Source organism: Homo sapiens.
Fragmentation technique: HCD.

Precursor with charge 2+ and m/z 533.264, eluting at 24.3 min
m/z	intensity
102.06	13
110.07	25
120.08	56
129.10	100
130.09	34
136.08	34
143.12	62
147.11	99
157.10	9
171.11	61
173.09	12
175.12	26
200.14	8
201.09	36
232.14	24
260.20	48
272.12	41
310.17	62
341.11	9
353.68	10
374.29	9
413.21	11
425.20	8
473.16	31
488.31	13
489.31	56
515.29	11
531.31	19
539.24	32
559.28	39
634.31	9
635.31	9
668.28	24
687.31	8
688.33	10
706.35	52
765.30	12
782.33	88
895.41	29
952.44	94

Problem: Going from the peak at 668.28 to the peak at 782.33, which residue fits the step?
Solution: Peak-to-peak difference 114.05; matches asparagine (N), residue mass 114.04.

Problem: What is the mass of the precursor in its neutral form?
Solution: Multiplying (m/z − 1.00728) by 2 gives a neutral mass of 1064.513 Da.

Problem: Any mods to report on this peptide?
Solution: None.

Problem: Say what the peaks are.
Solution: 147.11 y1; 310.17 y2; 425.20 y3; 539.24 y4; 668.28 y5; 782.33 y6; 895.41 y7; 952.44 y8; 171.11 b2; 129.10 y1-H2O; 130.09 y1-NH3; 765.30 y6-NH3; 143.12 a2; 473.16 int(NEND); 102.06 immonium E; 136.08 immonium Y

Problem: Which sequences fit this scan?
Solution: {"LGLNENDYK": "confident, 99%"}

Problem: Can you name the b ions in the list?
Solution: b2.